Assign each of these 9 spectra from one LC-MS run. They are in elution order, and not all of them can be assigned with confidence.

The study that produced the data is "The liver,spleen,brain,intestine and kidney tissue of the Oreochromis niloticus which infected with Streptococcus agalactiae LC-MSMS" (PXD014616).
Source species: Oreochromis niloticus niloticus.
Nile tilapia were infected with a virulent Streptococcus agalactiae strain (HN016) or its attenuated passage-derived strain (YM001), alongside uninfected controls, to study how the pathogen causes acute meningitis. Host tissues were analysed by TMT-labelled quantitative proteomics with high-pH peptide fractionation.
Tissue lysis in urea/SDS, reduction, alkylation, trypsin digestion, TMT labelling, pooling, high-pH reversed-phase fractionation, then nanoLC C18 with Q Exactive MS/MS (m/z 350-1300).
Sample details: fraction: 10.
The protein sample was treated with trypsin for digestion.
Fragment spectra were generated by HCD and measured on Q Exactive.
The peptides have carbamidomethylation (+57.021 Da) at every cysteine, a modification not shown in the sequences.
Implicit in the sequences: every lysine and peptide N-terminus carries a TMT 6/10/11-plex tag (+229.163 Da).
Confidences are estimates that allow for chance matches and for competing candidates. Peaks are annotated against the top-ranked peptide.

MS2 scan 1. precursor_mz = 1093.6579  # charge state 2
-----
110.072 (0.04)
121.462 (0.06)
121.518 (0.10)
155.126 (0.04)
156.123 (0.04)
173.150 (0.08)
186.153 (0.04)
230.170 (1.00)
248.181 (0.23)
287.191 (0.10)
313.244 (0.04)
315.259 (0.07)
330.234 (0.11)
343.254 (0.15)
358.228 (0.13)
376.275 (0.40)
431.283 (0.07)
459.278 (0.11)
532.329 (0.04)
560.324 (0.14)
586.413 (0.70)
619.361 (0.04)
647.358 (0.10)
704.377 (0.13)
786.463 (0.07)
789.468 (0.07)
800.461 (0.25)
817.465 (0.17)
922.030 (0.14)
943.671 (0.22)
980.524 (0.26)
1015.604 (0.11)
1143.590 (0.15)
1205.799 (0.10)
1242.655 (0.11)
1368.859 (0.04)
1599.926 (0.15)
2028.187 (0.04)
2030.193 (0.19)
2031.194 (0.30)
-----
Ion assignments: intact tag 230.170, b1 287.191, a2 330.234, b2 358.228, y1 376.275, a3 431.283, b3 459.278, a4 532.329, b4 560.324, y3 586.413, a5 619.361, b5 647.358, b6 704.377, a7 789.468, b11^2+ 800.461, b7 817.465, y4 943.671, b8 980.524, b9 1143.590, y6 1205.799, b10 1242.655, y7 1368.859, b11 1599.926
Peptide: GATTSGLYYVKPLK selected as M+1
Probability correct: 99%

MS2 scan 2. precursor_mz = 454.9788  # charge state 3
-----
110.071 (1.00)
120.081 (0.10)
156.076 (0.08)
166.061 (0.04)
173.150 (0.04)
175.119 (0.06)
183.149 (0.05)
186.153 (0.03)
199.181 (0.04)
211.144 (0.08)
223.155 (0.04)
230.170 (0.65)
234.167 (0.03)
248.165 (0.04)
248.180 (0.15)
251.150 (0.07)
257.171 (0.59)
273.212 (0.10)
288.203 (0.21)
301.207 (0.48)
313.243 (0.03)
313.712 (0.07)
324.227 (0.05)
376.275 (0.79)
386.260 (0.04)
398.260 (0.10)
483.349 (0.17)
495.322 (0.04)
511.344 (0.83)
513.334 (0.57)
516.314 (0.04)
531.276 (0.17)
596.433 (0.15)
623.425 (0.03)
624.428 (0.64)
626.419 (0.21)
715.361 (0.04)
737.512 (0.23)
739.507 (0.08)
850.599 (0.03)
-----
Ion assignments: imm(H) 110.071, PL-28 internal 183.149, PL internal 211.144, LH-28 internal 223.155, intact tag 230.170, LH internal 251.150, y2^2+ 257.171, a1 273.212, b1 301.207, y3^2+ 313.712, PLI internal 324.227, y1 376.275, b2 398.260, a3 483.349, y2-18 495.322, b3 511.344, y2 513.334, a4 596.433, b4 624.428, y3 626.419, b5 737.512, y4 739.507, b6 850.599
Peptide: APLILLHK
Probability correct: 99%

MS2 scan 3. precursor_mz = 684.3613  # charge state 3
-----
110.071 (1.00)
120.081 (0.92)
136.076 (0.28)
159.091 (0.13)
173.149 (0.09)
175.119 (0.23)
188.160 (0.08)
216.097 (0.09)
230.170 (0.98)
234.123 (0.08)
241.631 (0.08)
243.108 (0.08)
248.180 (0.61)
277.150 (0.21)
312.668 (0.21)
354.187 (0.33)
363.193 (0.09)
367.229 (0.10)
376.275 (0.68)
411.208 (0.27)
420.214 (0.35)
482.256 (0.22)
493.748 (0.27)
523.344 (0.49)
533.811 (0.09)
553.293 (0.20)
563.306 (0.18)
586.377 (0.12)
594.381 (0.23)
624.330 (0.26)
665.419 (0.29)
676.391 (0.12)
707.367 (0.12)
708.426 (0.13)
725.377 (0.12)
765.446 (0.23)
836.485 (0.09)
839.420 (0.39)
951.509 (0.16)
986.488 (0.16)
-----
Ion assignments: imm(H) 110.071, imm(F) 120.081, TN internal 216.097, intact tag 230.170, b2^2+ 241.631, AGN internal 243.108, b3^2+ 277.150, b4^2+ 312.668, b5-18^2+ 354.187, b5^2+ 363.193, b1 367.229, y1 376.275, b6-18^2+ 411.208, b6^2+ 420.214, b2 482.256, b7^2+ 493.748, y2 523.344, b3 553.293, y3 594.381, b4 624.330, b5-18 707.367, y4 708.426, b5 725.377, y5 765.446, y6 836.485, b6 839.420, y7 951.509, b7 986.488
Peptide: HDAATNFIDAGNAFK selected as M+1
Probability correct: 99%

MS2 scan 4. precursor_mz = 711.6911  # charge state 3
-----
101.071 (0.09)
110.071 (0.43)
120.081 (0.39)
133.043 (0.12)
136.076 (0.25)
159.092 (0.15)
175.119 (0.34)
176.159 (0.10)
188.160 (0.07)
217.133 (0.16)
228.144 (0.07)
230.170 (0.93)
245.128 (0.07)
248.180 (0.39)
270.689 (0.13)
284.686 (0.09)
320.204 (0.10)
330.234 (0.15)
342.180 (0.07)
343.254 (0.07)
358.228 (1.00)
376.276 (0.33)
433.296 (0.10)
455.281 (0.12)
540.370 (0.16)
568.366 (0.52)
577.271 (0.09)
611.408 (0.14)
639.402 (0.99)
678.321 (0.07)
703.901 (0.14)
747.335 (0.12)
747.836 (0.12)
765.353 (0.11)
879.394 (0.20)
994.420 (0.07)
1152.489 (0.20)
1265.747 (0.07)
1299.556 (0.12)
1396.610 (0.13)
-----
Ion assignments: imm(Q) 101.071, imm(F) 120.081, imm(W) 159.092, y1 175.119, PF-28 internal 217.133, intact tag 230.170, PF internal 245.128, a1 330.234, PPF internal 342.180, b1 358.228, b2 455.281, a3 540.370, b3 568.366, y4 577.271, a4 611.408, b4 639.402, y5 678.321, y13^2+ 747.335, y13^2+ iso1 747.836, y6 765.353, y7 879.394, y8 994.420, y10 1152.489, y11 1299.556, y12 1396.610
Peptide: QPLAPPFGTDNSTSWER selected as M+1
Probability correct: 99%

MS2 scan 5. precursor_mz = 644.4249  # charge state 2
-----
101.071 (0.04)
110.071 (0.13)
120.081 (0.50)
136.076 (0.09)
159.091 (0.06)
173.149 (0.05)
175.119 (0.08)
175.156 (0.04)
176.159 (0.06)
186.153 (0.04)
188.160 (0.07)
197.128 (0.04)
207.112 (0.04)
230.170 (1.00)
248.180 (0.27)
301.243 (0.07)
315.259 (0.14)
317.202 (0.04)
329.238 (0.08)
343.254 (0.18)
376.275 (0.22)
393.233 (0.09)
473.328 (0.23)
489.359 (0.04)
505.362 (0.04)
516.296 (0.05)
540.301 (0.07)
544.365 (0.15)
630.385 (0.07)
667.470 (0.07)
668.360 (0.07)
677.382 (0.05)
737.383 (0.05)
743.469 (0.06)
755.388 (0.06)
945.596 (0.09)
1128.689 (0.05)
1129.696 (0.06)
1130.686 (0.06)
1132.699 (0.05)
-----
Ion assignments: intact tag 230.170, a1 301.243, b1 329.238, y1 376.275, y3 544.365, b4 630.385, b5 743.469
Peptide: VMGLLPAK selected as M+1
Probability correct: 45%

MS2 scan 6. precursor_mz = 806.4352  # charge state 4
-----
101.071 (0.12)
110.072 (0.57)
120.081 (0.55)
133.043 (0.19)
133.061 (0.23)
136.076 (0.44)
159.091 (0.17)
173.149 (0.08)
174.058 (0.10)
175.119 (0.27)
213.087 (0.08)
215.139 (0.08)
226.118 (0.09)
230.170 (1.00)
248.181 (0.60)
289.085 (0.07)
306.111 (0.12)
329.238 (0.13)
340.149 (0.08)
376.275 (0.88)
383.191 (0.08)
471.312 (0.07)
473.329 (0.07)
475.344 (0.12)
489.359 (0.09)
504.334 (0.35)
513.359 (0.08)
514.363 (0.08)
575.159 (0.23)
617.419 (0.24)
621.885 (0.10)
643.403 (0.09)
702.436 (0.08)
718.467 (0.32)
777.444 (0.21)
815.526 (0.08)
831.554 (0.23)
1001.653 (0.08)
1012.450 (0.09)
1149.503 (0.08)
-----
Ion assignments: imm(Q) 101.071, imm(H) 110.072, imm(F) 120.081, imm(C(cam)) 133.043, imm(Y) 136.076, y1 175.119, intact tag 230.170, b1 329.238, b3 513.359, b3 iso1 514.363, y8 1012.450, y9 1149.503
Peptide: VLAQQDKPPFLTYLHSCFQTVDR selected as M+1
Probability correct: 80%

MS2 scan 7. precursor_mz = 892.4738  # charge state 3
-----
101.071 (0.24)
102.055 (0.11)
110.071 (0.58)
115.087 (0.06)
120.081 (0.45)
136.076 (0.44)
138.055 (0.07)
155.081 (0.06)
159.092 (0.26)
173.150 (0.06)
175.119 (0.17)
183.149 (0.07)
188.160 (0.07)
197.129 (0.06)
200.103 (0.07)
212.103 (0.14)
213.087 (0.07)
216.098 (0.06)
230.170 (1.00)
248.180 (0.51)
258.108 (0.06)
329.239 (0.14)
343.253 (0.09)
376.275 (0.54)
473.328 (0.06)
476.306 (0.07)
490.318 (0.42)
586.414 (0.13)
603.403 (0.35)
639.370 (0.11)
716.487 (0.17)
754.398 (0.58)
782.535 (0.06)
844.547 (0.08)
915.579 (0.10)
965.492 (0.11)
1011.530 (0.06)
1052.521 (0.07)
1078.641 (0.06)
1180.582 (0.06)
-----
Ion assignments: imm(Q) 101.071, imm(E) 102.055, imm(F) 120.081, imm(Y) 136.076, AQ internal 200.103, PN internal 212.103, DP internal 213.087, SQ internal 216.098, intact tag 230.170, QE internal 258.108, b1 329.239, y1 376.275, b2 476.306, y2 490.318, y3 603.403, b3 639.370, y4 716.487, b4 754.398, y5 844.547, y6 915.579, b6 965.492, b7 1052.521, y7 1078.641, b8 1180.582
Peptide: VFYDPNSQEDATYAQILNK selected as M+1
Probability correct: 90%

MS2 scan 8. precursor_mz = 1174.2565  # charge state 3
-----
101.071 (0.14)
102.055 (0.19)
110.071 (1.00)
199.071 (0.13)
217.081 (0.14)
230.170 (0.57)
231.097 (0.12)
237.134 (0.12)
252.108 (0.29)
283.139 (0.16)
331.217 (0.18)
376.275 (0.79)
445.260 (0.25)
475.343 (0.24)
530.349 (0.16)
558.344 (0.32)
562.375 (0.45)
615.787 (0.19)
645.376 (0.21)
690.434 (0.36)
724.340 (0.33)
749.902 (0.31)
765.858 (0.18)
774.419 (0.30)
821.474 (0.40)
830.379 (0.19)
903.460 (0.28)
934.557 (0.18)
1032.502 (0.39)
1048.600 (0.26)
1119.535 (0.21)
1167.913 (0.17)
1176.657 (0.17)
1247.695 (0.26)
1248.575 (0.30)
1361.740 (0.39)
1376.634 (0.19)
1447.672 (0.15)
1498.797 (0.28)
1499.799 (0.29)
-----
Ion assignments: imm(Q) 101.071, imm(E) 102.055, imm(H) 110.071, SE-18 internal 199.071, SE internal 217.081, intact tag 230.170, TE internal 231.097, VH internal 237.134, HN internal 252.108, b1 331.217, y1 376.275, b2 445.260, y2 475.343, a3 530.349, b3 558.344, y3 562.375, b4 645.376, y4 690.434, y11^2+ 749.902, b5 774.419, y5 821.474, b6 903.460, y6 934.557, b7 1032.502, y7 1048.600, b8 1119.535, precursor-17^3+ 1167.913, y8 1176.657, y9 1247.695, b9 1248.575, y10 1361.740, b10 1376.634, b11 1447.672, y11 1498.797, y11 iso1 1499.799
Peptide: TNISEEESEQATEMLVHNAQNLMQSVK selected as M+2
Probability correct: 99%

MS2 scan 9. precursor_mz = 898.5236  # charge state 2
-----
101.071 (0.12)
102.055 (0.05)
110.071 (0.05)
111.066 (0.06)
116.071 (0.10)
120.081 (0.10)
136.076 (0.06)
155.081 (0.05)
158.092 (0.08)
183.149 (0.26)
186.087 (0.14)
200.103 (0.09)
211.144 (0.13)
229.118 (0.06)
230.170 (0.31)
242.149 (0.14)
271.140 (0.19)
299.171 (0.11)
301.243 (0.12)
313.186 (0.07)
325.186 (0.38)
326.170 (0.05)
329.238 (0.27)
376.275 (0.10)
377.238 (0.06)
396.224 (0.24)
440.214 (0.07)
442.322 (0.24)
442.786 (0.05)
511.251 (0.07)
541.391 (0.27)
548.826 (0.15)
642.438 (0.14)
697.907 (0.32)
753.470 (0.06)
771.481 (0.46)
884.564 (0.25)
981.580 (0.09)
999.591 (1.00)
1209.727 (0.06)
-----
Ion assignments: imm(Q) 101.071, imm(E) 102.055, NA-28 internal 158.092, PI-28 internal 183.149, NA internal 186.087, QA internal 200.103, PI internal 211.144, ID internal 229.118, intact tag 230.170, LQ internal 242.149, y3-18 271.140, INA internal 299.171, a1 301.243, ALQ internal 313.186, PIN internal 325.186, IDP internal 326.170, b1 329.238, PINA internal 396.224, DPIN internal 440.214, b2 442.322, b3 541.391, b4 642.438, b5-18 753.470, b5 771.481, b6 884.564, b7-18 981.580, b7 999.591, b9 1209.727
Peptide: VIVTEIDPINALQAA
Probability correct: 99%